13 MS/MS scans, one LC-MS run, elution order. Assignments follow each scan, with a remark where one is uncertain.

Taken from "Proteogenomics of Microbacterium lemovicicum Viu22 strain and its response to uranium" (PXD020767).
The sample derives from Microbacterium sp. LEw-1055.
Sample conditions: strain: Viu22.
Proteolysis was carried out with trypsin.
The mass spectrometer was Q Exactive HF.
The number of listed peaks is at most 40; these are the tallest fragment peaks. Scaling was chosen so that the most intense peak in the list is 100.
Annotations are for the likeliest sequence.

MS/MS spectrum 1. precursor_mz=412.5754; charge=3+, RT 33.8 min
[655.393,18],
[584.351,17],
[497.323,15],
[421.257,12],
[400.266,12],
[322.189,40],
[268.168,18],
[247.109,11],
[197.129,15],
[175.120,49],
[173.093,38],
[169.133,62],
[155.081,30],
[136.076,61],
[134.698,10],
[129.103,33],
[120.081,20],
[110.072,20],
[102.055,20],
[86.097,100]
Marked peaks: -
Possible sequences: unknown
Precursor neutral mass: 1234.704 Da

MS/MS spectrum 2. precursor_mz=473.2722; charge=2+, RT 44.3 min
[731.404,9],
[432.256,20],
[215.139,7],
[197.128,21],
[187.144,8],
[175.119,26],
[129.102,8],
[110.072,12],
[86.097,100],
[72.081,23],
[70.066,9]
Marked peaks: 175.119 [y1]; 432.256 [y4]; 731.404 [y7]; 215.139 [b2]; 197.128 [b2-H2O]; 187.144 [a2]; 72.081 [imm V]; 86.097 [imm L/I]
Possible sequences:
1. ITALDTGVR, probability 0.65
2. LTAIDKER, probability 0.10
Different peptides fit this precursor.
Precursor neutral mass: 944.530 Da

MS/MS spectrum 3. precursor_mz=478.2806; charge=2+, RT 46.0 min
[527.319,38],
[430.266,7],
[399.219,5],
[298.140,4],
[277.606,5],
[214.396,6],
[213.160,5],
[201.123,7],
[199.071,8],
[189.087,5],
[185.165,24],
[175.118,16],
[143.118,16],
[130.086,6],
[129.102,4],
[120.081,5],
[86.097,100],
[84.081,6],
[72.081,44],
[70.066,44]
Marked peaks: -
Possible sequences: unassigned
Precursor neutral mass: 954.547 Da

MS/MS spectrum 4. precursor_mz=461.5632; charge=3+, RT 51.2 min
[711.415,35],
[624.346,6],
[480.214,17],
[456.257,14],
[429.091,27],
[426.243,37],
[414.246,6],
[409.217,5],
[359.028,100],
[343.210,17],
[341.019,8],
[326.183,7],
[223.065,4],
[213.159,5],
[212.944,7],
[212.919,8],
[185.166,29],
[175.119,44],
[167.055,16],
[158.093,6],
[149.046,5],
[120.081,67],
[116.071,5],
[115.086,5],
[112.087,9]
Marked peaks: -
Possible sequences: unknown
Precursor neutral mass: 1381.668 Da

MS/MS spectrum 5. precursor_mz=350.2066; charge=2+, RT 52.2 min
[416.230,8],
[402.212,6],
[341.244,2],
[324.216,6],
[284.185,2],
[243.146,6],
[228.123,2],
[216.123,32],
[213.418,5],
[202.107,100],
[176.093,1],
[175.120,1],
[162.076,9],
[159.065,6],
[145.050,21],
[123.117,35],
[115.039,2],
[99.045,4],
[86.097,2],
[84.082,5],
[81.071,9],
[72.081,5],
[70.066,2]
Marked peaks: -
Possible sequences: not identified
Precursor neutral mass: 698.399 Da

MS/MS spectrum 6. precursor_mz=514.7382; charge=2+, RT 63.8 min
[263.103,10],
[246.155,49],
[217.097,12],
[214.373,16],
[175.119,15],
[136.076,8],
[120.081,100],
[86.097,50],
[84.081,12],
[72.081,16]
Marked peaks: 175.119 [y1]; 246.155 [y2]; 263.103 [b2]; 86.097 [imm L/I]; 120.081 [imm F]; 136.076 [imm Y]
Possible sequences:
1. FDLEYDAR, probability 0.55
Precursor neutral mass: 1027.462 Da

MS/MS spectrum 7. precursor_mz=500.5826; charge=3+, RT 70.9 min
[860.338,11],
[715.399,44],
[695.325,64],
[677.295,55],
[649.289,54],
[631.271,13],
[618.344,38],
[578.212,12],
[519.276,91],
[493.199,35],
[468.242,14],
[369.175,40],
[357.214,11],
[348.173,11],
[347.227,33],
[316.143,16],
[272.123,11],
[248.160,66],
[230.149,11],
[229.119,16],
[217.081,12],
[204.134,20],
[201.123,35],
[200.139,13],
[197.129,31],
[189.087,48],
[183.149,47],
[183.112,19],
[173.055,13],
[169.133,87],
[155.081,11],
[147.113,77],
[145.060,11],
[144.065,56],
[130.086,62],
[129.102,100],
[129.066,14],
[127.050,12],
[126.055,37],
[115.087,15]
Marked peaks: -
Possible sequences: none found
Precursor neutral mass: 1498.726 Da

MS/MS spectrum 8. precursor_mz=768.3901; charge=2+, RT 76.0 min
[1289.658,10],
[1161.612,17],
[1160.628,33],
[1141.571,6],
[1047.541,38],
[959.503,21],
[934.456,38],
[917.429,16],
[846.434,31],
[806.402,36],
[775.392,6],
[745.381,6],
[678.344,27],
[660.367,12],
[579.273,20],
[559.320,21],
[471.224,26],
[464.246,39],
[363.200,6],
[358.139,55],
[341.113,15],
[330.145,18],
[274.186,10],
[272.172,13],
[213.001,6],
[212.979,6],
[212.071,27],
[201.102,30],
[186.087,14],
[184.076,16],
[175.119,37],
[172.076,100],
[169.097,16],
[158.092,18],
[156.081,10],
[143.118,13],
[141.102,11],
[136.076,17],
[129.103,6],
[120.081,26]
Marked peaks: -
Possible sequences: no peptide assigned
Precursor neutral mass: 1534.766 Da

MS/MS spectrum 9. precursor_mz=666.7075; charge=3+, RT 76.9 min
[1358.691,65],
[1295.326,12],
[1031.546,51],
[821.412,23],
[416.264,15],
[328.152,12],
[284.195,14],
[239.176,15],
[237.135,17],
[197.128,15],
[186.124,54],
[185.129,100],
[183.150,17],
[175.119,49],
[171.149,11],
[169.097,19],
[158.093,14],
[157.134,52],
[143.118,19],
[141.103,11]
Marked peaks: -
Possible sequences: not identified
Precursor neutral mass: 1997.101 Da

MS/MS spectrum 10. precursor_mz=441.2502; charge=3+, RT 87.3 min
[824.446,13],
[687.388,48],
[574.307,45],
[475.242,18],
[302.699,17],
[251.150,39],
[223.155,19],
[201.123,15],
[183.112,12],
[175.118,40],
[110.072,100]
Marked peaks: 175.118 [y1]; 475.242 [y4]; 574.307 [y5]; 687.388 [y6]; 824.446 [y7]; 201.123 [a2]; 223.155 [internal LH-CO]; 251.150 [internal LH]; 110.072 [imm H]
Possible sequences:
1. LDGVLHLVGGWR, probability 0.90
Error: -1.1 ppm
Explained intensity: 92%
Precursor neutral mass: 1320.729 Da
Order not shown by the fragments: L1-L5, G9-W11

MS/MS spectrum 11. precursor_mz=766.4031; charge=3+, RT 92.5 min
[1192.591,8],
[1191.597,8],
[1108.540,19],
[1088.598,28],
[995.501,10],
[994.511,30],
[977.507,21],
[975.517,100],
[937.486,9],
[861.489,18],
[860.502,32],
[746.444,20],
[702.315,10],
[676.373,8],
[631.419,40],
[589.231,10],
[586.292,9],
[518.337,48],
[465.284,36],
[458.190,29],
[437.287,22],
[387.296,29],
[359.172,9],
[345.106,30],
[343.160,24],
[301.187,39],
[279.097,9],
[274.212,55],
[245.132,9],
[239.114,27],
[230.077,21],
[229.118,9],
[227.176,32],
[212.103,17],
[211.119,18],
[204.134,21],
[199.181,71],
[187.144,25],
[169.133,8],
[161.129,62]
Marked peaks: -
Possible sequences: none found
Precursor neutral mass: 2296.187 Da

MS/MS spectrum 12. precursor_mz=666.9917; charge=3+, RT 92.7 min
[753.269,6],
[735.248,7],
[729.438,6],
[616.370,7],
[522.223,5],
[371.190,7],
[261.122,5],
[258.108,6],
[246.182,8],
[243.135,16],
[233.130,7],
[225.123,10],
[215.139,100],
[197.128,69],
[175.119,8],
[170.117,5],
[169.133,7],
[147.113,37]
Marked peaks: -
Possible sequences: none found
Precursor neutral mass: 1997.953 Da

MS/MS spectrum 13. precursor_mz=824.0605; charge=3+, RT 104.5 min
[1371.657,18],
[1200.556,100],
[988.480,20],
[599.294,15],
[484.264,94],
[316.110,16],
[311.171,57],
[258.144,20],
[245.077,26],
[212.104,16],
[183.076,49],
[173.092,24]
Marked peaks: 484.264 [y4]; 599.294 [y5]; 988.480 [y8]; 1200.556 [y10]; 183.076 [b2-H2O]; 173.092 [a2]; 245.077 [internal DE]
Possible sequences:
1. EAGVDTAVDELGLPDEFIDHATR, probability 0.55
2. EAGVDTAVDELGIPDEFIDHATR, probability 0.05
The sequence fits with Ile and with Leu.
Precursor neutral mass: 2469.160 Da